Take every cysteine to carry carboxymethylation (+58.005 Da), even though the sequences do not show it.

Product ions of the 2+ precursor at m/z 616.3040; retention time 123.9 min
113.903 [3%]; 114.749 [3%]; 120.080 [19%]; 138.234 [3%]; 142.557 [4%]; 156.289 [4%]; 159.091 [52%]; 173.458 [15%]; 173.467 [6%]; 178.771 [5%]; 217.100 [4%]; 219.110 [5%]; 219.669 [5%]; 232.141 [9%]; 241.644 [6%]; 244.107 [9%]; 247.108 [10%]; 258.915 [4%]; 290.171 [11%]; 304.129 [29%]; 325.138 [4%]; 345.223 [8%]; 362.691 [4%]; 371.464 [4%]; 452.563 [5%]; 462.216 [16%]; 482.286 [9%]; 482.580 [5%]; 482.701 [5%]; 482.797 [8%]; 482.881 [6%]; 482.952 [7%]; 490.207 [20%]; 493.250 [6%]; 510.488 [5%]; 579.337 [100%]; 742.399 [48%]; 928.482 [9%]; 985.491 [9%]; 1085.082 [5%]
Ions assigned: y2 at 232.141, y3 at 345.223, y4 at 482.286, y5 at 579.337, y5^2 at 290.171, y6 at 742.399, y7 at 928.482, y8 at 985.491, y8^2 at 493.250, b2 at 247.108, b3 at 304.129, b4 at 490.207, a2 at 219.110, a4 at 462.216, int(GW) at 244.107, immonium F at 120.080, immonium W at 159.091
Proposed peptide: (+27.99)-AFGWYPHLGR
Assignment confidence: high
Formula: C60H78N16O13 | Monoisotopic mass: 1230.5934 Da | Mass error: +0.0 ppm | Share of listed intensity explained: 75% | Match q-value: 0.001 | Species: Mus musculus

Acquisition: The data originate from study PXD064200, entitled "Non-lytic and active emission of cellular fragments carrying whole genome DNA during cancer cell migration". Source species: Mus musculus. Enzyme used for proteolysis: trypsin. Instrument of acquisition: Orbitrap Fusion.